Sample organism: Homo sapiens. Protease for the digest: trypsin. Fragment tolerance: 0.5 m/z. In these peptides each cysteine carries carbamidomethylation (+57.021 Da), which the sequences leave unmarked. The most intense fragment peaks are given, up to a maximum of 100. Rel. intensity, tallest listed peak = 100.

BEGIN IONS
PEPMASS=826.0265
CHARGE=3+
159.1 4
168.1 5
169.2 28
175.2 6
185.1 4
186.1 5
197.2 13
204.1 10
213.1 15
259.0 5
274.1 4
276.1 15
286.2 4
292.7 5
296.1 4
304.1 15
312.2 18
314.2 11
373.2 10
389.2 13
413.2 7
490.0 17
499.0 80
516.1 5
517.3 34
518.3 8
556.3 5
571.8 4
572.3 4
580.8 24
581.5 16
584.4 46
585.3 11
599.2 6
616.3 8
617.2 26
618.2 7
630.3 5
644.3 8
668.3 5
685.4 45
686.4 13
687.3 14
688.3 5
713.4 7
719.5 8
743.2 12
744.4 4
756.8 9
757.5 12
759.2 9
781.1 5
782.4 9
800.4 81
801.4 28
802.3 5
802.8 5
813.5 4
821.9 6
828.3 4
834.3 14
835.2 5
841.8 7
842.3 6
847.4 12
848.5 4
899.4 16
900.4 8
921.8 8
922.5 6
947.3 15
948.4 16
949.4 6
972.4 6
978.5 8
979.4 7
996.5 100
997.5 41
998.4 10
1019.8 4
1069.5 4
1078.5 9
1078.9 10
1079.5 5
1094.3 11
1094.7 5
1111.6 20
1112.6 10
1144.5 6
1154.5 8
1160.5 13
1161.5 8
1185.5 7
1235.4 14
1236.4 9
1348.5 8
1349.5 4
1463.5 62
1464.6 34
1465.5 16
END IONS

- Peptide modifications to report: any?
  No modifications to list.

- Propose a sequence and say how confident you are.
  CCPDTCGIKCLDPVDTPNPTR
Confidence: very high
Close rivals: none

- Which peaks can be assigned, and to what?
  y1+ 175.2, y2+ 276.1, y5++ 292.7, y3+ 373.2, y9++ 499.0, y10++ 556.3, y5+ 584.4, y5+ M+1 585.3, b5-H2O+ 616.3, y6+ 685.4, y6+ M+1 686.4, y18+++ 687.3, y13++ 756.8, y7-H2O+ 782.4, y7+ 800.4, y7+ M+1 801.4, y14++ 813.5, y8+ 899.4, y8+ M+1 900.4, y16++ 921.8, b16++ or b8-NH3+ 947.3, y17++ 972.4, y9-H2O+ 978.5, y9+ 996.5, y9+ M+1 997.5, y19-H2O++ 1069.5, y19++ 1078.9, y10+ 1111.6, y10+ M+1 1112.6, b11-NH3+ 1348.5, b11-NH3+ M+1 1349.5

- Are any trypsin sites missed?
  1 left uncut: after K9.